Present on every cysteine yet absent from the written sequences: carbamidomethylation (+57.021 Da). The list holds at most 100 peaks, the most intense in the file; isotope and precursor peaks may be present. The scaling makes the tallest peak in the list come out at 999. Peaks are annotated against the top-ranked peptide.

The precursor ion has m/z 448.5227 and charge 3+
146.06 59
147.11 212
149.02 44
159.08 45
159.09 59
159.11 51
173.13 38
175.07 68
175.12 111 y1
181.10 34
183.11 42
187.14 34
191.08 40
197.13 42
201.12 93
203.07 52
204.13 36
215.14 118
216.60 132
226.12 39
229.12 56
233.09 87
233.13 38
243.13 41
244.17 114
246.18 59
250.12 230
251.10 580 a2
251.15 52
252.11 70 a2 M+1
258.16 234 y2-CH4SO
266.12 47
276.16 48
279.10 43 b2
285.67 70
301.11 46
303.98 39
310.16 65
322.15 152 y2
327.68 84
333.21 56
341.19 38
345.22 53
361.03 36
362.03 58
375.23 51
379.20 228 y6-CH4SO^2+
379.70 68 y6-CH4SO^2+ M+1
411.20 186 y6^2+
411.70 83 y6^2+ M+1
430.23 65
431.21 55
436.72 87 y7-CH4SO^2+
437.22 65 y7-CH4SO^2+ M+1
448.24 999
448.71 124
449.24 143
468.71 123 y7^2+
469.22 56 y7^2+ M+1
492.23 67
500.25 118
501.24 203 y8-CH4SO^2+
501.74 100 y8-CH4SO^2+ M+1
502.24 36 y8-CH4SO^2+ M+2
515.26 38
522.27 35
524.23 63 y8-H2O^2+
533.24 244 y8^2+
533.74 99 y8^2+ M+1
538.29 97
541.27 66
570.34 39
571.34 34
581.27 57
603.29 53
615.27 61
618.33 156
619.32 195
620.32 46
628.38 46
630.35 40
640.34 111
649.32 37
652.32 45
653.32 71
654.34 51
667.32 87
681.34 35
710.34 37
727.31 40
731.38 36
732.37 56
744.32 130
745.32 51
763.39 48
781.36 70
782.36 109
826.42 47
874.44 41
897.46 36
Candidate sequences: {"DYEDLRDDM[Oxidation]R": "98%"}
Calculated monoisotopic mass: 1342.5459 Da; Mass error: +0.2 ppm; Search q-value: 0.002; Protein match: Laminin subunit gamma-1 (LAMC1, F1MD77); Location: 1305-1314; Taxon: Bos taurus; Neutral mass: 1342.546 Da
Looks chimeric with: ASNGDAWVEAHGK [z=3] - y1 147.11, b2 159.08, y2 204.13, y3 341.19, y5 541.27, y6 640.34, y7 826.42, y8 897.46

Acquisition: The sample was sourced from Bos taurus. Experimental condition: material: testes parenchyma. Proteins were cut into peptides with trypsin. Measured on Q Exactive (HCD).